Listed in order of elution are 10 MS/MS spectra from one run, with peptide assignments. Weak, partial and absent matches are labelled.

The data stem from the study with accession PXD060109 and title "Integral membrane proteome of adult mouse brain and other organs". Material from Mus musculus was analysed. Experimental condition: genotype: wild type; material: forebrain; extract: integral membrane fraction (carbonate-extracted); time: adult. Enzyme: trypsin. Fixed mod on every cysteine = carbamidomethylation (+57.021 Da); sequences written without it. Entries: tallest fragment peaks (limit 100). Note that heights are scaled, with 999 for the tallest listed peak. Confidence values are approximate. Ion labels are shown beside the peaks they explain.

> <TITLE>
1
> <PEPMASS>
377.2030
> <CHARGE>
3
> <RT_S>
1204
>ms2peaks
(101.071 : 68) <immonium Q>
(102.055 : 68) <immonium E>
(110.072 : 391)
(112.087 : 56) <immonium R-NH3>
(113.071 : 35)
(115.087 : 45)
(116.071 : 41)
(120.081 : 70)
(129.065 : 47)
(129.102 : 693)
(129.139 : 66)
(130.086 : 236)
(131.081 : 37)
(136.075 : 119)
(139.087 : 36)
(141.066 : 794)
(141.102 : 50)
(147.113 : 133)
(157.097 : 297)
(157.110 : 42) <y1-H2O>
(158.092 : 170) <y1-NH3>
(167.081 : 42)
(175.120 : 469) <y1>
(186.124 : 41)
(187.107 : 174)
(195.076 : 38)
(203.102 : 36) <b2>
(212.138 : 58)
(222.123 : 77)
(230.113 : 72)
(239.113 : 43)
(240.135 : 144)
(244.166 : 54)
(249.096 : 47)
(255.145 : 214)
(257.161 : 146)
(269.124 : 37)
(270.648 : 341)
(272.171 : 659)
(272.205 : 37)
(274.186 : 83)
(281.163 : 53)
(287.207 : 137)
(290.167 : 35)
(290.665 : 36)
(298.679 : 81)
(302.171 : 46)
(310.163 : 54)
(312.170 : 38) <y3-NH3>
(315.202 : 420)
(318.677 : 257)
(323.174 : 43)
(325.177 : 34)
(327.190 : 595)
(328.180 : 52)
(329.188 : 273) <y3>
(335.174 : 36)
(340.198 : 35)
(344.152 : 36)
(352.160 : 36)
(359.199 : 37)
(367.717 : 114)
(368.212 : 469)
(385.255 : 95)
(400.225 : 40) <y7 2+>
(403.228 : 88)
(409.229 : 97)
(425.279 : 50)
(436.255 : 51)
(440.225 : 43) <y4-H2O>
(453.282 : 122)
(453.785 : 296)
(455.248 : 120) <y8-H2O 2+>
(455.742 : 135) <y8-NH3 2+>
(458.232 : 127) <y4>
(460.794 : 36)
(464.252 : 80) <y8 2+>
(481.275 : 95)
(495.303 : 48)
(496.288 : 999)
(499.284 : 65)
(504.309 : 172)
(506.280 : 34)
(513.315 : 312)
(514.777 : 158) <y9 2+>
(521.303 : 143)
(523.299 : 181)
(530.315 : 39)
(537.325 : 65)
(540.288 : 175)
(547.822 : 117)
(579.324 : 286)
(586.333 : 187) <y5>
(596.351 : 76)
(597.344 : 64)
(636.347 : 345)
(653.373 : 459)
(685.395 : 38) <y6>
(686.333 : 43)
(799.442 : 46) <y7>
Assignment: TTQNVKEPGR
Assignment confidence: 85%
Modified residues: none
Calculated mass: 1128.5887 Da
Cleavages seen: 8 of 9
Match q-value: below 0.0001
Measured neutral mass: 1128.587 Da

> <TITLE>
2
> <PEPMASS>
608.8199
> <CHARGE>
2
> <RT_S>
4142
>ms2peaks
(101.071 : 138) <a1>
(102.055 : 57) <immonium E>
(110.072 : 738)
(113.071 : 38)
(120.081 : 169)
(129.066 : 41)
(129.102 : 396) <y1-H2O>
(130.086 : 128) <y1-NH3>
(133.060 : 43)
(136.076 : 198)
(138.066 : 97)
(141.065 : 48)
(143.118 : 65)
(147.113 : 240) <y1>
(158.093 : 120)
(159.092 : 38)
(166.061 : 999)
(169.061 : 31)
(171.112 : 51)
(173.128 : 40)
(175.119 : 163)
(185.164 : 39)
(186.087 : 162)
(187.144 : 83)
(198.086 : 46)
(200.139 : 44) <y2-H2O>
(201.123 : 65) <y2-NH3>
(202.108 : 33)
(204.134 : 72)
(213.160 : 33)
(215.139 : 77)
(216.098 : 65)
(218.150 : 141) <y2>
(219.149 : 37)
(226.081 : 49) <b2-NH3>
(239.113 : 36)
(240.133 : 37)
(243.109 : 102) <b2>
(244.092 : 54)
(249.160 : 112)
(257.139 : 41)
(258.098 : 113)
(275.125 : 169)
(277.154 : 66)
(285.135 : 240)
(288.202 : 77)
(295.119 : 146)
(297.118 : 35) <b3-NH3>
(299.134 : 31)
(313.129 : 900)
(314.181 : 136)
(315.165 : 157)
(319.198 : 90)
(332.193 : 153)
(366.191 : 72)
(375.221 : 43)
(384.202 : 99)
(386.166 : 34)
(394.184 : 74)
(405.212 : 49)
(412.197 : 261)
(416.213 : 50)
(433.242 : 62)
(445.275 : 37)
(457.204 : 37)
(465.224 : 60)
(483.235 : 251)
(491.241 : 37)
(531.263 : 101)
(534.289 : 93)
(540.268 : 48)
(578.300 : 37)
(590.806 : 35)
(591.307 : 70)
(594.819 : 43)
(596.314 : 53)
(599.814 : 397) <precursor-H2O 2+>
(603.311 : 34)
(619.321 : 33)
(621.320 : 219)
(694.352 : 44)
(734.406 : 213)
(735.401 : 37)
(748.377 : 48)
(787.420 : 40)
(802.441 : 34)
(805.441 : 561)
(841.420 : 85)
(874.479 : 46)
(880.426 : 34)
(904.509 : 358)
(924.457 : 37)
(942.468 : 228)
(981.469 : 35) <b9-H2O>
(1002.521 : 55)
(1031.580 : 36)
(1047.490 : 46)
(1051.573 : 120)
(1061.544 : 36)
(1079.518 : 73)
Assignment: QNAEMQLAIAK
Assignment confidence: 85%
Modified residues: none
Calculated mass: 1215.6282 Da
Cleavages seen: 3 of 10
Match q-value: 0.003
Measured neutral mass: 1215.625 Da

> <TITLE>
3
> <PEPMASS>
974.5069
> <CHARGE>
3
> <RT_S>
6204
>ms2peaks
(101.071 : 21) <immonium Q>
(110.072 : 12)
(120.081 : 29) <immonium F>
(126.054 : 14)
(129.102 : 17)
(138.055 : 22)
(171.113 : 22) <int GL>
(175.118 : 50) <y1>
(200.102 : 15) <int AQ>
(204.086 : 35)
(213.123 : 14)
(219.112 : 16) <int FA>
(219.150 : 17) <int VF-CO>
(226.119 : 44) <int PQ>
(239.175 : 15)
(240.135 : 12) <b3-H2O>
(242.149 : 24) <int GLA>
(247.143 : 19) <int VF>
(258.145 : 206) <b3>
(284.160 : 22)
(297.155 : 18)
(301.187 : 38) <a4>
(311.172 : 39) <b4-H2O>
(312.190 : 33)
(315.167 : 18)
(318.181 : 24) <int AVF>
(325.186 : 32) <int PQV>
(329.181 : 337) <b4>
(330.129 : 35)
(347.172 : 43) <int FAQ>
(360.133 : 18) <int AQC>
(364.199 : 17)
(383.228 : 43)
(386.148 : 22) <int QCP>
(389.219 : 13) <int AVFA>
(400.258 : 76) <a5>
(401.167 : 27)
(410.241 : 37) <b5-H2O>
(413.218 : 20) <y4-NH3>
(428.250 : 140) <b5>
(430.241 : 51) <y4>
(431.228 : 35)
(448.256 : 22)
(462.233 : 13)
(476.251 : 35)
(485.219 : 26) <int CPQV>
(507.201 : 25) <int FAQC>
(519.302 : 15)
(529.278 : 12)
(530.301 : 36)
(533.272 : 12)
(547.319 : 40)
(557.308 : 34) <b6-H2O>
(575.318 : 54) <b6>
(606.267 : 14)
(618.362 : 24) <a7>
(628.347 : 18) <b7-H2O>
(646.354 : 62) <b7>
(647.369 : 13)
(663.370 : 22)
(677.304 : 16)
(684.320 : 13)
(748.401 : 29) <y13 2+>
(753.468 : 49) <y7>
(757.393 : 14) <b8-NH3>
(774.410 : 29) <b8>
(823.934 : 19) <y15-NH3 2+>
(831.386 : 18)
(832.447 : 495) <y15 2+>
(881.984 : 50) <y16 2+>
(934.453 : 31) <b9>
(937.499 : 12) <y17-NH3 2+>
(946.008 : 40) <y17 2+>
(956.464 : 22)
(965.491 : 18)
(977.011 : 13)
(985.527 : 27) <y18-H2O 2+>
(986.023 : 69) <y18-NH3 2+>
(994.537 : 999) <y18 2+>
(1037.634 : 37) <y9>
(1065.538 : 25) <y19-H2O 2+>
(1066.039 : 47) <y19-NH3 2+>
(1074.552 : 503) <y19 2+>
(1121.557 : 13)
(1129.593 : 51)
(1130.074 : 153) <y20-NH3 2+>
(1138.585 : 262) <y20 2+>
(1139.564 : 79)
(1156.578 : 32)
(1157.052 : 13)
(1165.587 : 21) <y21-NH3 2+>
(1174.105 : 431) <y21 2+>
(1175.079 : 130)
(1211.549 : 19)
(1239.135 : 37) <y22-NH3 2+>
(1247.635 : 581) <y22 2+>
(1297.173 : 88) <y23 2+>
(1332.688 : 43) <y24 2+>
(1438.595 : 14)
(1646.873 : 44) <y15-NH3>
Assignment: SGLAVFAQCPQVPASQNEQRPLLPASR
Assignment confidence: 99%
Modified residues: only the fixed ones
Calculated mass: 2920.4978 Da
Cleavages seen: 15 of 26
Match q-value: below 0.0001
Measured neutral mass: 2920.499 Da

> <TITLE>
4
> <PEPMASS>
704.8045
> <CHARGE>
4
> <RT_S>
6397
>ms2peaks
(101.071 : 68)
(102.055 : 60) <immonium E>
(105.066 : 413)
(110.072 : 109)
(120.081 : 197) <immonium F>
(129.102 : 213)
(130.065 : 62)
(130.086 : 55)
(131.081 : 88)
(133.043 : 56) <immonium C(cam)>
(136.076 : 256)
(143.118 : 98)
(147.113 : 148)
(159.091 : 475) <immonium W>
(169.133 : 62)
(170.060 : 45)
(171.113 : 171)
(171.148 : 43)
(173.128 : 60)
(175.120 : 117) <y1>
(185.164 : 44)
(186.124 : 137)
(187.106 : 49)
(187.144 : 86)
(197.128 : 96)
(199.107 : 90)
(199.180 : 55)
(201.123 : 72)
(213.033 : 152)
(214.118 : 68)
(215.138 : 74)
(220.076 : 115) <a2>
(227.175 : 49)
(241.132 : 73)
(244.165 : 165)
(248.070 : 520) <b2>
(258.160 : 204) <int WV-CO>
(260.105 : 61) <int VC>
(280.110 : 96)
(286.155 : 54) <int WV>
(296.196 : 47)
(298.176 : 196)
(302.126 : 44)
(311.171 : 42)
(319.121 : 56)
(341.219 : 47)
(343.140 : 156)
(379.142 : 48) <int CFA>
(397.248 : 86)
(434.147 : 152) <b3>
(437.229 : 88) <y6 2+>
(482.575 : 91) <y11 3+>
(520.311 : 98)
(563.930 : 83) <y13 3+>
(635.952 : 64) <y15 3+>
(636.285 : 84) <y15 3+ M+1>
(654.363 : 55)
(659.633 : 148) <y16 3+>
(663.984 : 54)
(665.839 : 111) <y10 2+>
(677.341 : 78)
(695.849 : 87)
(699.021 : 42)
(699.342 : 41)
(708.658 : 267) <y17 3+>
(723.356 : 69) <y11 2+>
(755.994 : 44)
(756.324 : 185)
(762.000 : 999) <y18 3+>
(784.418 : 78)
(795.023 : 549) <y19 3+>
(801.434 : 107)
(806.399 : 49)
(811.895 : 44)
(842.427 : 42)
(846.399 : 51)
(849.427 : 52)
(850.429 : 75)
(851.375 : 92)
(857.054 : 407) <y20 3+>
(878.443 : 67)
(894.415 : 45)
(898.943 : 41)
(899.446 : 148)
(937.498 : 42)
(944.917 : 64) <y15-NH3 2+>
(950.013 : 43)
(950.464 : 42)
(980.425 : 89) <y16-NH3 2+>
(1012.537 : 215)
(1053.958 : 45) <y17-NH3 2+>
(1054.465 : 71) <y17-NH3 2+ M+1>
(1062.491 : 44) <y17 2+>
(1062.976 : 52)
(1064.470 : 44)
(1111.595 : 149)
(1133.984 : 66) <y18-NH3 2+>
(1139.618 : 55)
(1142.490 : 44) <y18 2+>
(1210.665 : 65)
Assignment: SCWVCFATDEDDRTAEWVRPCR
Assignment confidence: 99%
Modified residues: only the fixed ones
Calculated mass: 2815.1901 Da
Cleavages seen: 11 of 21
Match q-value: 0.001
Measured neutral mass: 2815.189 Da

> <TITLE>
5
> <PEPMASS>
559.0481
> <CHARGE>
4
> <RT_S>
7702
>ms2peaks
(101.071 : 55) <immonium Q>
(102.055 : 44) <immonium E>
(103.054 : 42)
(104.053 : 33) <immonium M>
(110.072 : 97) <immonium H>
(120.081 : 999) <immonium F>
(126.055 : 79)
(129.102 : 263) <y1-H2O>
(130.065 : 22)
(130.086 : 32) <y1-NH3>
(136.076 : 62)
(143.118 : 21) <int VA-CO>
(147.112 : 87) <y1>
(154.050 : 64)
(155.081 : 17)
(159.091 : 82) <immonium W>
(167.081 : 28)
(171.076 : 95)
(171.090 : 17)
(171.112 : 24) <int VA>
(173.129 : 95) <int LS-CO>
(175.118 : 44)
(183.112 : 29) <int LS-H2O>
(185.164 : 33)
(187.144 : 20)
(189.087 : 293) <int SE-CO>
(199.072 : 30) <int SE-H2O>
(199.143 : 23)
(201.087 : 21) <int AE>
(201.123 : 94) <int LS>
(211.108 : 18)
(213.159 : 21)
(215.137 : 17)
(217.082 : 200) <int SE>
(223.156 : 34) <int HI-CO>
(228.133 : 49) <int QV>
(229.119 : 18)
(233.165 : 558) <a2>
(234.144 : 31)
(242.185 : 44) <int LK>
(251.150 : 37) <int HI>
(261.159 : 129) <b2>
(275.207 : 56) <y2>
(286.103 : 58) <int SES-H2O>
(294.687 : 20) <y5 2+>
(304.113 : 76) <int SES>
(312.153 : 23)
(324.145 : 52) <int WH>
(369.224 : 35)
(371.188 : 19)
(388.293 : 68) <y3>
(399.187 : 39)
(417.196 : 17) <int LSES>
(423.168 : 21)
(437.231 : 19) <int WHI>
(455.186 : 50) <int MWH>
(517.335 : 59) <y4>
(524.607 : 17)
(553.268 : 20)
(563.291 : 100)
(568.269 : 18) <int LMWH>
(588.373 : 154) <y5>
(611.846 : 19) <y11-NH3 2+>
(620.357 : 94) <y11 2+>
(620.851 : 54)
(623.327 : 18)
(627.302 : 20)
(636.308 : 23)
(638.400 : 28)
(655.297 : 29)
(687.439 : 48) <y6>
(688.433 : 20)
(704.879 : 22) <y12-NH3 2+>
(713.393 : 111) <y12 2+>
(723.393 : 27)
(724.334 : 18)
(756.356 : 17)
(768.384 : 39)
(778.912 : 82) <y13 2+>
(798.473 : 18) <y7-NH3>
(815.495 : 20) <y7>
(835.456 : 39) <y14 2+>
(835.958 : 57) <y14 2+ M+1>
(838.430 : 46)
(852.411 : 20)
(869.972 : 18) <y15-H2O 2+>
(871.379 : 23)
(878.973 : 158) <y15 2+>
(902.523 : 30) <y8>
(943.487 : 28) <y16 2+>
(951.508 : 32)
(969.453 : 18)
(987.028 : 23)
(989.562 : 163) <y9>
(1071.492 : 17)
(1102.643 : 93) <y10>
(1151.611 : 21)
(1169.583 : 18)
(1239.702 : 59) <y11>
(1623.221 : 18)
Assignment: FLSESLMWHISSQVAELKK
Assignment confidence: 99%
Modified residues: none
Calculated mass: 2232.1613 Da
Cleavages seen: 17 of 18
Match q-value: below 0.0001
Measured neutral mass: 2232.163 Da

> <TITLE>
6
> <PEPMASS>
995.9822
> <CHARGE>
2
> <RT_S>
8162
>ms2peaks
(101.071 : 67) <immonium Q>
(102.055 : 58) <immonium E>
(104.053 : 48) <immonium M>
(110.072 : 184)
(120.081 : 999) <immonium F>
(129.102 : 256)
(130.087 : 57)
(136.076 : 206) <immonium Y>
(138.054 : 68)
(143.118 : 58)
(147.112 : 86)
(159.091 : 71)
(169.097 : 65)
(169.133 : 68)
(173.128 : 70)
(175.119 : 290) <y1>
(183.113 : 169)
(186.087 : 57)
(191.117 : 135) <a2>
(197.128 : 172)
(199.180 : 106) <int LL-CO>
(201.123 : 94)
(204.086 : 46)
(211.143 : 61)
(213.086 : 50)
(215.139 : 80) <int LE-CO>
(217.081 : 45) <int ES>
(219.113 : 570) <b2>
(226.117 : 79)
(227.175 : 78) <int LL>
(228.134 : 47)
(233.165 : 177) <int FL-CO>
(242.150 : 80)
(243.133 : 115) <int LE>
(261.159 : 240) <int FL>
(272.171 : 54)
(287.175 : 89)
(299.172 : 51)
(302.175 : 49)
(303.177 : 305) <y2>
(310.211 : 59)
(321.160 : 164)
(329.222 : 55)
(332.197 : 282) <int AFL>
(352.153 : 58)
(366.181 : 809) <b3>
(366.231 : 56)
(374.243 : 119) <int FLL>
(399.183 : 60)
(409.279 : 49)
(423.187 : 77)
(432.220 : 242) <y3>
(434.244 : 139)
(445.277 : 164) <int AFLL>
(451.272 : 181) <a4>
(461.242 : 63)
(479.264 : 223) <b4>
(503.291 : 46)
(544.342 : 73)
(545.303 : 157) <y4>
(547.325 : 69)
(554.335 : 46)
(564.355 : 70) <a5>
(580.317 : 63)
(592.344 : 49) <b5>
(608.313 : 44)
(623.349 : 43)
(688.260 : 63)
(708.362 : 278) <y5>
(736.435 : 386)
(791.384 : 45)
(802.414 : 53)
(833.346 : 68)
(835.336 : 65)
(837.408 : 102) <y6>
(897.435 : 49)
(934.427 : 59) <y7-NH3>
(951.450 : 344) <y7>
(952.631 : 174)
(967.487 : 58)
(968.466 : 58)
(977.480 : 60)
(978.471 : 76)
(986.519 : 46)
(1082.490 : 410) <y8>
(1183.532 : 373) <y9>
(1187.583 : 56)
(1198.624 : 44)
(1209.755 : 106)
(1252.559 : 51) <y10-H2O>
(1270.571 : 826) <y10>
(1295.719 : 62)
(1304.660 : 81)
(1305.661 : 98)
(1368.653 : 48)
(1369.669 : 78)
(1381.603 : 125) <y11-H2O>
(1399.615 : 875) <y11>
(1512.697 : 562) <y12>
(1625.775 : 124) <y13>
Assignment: FAFLLESTMNEYIEQR
Assignment confidence: 99%
Modified residues: none
Calculated mass: 1989.9506 Da
Cleavages seen: 14 of 15
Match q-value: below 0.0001
Measured neutral mass: 1989.950 Da

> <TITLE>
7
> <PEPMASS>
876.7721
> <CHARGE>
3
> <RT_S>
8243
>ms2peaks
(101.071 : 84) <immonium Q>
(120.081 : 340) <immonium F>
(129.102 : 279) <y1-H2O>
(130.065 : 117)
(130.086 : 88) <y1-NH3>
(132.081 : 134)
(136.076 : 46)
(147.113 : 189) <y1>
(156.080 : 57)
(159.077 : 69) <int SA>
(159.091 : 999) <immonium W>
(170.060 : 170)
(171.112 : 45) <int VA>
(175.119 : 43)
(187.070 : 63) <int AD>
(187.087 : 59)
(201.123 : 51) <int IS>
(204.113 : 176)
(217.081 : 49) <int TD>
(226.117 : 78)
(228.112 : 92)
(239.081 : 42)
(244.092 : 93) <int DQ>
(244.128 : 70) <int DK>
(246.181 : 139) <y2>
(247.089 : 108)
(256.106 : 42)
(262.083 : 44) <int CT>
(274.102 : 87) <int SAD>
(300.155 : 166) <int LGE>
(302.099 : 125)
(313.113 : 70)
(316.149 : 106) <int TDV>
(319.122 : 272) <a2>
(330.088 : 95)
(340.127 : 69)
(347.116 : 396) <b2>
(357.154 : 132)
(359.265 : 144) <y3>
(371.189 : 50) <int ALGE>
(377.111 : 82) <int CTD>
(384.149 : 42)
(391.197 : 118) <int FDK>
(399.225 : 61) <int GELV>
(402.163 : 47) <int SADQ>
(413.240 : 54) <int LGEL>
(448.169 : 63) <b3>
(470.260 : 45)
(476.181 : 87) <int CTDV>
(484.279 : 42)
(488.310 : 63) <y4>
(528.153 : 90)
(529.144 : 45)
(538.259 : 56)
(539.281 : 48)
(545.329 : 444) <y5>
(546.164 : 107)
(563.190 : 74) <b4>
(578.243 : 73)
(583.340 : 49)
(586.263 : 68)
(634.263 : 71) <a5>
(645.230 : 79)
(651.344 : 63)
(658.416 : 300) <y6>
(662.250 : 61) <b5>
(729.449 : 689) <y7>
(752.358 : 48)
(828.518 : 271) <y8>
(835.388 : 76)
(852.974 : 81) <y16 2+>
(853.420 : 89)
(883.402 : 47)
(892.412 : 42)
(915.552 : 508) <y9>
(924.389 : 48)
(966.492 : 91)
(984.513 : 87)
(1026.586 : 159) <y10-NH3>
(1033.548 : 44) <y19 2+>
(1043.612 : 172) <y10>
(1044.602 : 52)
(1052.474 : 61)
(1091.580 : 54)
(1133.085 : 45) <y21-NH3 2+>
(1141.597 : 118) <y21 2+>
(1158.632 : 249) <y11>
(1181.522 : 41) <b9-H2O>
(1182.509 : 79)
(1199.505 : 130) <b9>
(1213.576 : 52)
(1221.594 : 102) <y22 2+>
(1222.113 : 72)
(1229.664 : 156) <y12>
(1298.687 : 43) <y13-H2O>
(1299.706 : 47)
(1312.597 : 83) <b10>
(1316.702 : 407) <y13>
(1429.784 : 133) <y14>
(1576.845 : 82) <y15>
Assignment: WCTDVFDKFISADQSVALGELVK
Assignment confidence: 99%
Modified residues: only the fixed ones
Calculated mass: 2627.2941 Da
Cleavages seen: 21 of 22
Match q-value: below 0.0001
Measured neutral mass: 2627.294 Da

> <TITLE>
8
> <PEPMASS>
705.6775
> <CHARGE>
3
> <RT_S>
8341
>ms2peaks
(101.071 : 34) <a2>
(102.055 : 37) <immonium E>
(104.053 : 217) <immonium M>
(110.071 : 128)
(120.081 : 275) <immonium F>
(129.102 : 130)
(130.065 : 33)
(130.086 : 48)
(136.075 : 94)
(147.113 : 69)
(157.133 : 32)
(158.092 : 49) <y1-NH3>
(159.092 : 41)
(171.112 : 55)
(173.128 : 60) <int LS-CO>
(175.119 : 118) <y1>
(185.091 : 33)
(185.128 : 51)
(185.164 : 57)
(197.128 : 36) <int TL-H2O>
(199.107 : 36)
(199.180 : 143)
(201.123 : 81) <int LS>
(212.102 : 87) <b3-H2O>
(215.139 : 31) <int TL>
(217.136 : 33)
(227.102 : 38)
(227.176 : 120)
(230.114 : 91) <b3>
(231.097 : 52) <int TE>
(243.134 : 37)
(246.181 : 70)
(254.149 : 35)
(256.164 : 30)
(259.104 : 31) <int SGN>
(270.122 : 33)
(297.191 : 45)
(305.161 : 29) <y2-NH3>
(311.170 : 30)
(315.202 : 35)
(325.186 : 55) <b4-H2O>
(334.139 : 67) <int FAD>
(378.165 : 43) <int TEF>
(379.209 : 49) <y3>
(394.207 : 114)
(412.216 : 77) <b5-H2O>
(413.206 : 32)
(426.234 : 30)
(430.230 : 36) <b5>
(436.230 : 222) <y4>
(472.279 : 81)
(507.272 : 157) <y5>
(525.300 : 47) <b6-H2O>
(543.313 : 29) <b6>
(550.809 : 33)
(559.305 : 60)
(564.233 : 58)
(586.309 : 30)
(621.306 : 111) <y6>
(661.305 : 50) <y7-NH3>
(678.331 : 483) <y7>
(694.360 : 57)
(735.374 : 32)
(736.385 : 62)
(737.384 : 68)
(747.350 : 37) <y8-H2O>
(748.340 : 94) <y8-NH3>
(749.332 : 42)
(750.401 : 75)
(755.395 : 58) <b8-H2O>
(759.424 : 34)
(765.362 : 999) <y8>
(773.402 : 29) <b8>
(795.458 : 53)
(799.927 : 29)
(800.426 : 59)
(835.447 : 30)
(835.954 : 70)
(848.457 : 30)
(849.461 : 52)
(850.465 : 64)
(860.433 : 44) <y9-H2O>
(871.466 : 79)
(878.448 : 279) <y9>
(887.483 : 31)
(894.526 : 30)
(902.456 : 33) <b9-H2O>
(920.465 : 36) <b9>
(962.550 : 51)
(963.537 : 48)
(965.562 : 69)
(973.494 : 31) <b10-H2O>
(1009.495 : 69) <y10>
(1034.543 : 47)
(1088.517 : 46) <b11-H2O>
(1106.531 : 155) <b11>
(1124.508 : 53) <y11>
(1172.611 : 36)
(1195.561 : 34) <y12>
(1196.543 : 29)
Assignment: AGTLSITEFADMLSGNAGGFR
Assignment confidence: 99%
Modified residues: none
Calculated mass: 2114.0103 Da
Cleavages seen: 15 of 20
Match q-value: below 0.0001
Measured neutral mass: 2114.011 Da

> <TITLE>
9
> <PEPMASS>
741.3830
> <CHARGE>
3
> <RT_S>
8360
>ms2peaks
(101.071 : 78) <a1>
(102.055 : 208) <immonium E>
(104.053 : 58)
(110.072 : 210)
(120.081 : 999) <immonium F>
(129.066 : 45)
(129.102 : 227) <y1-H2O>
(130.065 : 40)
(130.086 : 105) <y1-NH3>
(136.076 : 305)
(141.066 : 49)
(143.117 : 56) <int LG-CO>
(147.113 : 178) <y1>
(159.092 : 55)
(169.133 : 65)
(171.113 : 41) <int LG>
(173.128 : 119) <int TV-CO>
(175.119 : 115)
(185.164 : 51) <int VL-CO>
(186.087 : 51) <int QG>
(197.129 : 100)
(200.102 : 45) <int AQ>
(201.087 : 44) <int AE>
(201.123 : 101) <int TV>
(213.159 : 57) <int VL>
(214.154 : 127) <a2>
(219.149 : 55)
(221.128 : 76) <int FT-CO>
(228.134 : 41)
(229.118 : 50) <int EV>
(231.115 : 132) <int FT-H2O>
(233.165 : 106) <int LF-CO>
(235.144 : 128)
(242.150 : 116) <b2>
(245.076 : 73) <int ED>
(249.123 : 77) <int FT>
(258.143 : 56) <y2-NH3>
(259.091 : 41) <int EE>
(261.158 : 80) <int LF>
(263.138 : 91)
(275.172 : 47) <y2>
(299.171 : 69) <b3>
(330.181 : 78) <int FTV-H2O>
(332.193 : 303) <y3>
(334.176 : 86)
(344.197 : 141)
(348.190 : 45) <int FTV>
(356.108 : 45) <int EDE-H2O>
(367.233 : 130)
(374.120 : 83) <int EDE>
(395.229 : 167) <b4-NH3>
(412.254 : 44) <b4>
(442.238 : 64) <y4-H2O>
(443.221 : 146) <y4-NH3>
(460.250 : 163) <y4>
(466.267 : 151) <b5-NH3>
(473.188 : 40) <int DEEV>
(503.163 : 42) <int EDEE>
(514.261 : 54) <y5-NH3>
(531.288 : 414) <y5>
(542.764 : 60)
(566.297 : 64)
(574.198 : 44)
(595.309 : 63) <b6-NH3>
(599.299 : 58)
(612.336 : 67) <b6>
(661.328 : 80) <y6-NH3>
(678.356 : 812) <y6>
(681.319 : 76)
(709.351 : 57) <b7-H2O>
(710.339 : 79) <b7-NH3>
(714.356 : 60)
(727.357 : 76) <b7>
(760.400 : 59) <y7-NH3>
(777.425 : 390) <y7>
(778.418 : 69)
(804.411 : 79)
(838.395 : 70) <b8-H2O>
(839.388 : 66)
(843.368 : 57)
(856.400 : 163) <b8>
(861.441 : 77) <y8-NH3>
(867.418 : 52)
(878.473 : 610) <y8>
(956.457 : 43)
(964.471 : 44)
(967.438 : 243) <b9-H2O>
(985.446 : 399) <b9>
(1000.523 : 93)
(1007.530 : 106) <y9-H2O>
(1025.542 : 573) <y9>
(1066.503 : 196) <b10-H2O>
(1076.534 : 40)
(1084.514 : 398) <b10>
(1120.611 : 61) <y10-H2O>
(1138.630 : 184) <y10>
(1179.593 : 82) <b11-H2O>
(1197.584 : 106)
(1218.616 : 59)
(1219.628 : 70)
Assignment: QLGLAEDEEVLFTVFAQGQK
Assignment confidence: 99%
Modified residues: none
Calculated mass: 2221.1267 Da
Cleavages seen: 17 of 19
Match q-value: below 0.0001
Measured neutral mass: 2221.127 Da

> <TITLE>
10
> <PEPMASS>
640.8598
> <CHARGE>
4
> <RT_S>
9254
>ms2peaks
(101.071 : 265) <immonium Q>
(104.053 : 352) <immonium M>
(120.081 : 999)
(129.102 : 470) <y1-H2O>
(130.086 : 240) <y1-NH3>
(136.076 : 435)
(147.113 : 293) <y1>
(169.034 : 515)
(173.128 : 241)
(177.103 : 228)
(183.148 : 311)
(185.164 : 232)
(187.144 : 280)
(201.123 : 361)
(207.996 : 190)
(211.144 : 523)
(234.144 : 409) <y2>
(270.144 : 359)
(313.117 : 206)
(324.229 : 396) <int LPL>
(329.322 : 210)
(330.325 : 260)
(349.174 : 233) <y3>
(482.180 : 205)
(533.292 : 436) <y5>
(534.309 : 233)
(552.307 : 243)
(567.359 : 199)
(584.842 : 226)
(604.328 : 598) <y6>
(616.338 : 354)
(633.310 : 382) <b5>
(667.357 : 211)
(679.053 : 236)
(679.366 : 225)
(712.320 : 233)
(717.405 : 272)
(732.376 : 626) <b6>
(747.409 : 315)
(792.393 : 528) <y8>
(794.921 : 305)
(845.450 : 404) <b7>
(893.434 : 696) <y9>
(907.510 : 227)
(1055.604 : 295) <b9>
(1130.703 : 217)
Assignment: MLQM[Oxidation]LVLPLIISSLVTGMAALDSK
Assignment confidence: 65%
Alternatives: M[Oxidation]LQMLVLPLIISSLVTGMAALDSK (25%)
The doubt is over which residue is modified.
Measured neutral mass: 2559.410 Da